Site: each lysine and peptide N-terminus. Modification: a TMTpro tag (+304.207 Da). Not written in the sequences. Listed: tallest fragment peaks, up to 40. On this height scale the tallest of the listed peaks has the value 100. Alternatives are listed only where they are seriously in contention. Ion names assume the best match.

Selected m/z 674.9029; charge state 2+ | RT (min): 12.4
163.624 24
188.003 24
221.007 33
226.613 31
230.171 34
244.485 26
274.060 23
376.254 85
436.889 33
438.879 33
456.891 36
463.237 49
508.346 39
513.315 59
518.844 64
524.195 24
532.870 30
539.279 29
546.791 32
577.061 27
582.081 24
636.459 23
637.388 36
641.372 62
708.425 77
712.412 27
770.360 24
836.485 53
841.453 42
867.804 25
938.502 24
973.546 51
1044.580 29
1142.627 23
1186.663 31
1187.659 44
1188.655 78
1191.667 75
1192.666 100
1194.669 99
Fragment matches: 508.346: y2 +GK, 637.388: y3 +E, 708.425: y4 +A, 836.485: y5 +Q, 973.546: y6 +H, 376.254: b1 +A, 513.315: b2 +H, 641.372: b3 +Q, 712.412: b4 +A, 841.453: b5 +E
ID: AHQAEGK (firm, 98%)
Elemental formula: C46[13C]14H99N13[15N]4O17
Precursor mass error: +11.6 ppm
Bond coverage: 5 of 6
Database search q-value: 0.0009
Source protein: Peroxiredoxin-5, mitochondrial (Prdx5, P99029)
Position in protein: 136-142
Precursor neutral mass: 1347.791 Da

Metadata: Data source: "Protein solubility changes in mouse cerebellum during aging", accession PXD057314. The sample derives from Mus musculus. The study examines how protein solubility in mouse cerebellum changes with age, profiling soluble and insoluble (insolubilome) tissue fractions. Samples were pooled in one 18-plex TMT set, and each run is one basic pH reverse phase fraction of that pooled mix. Sample details: run type: fraction series; material: cerebellum; fraction: 64. Proteolysis: trypsin. MS instrument: Orbitrap Exploris 480 | fragmentation: HCD.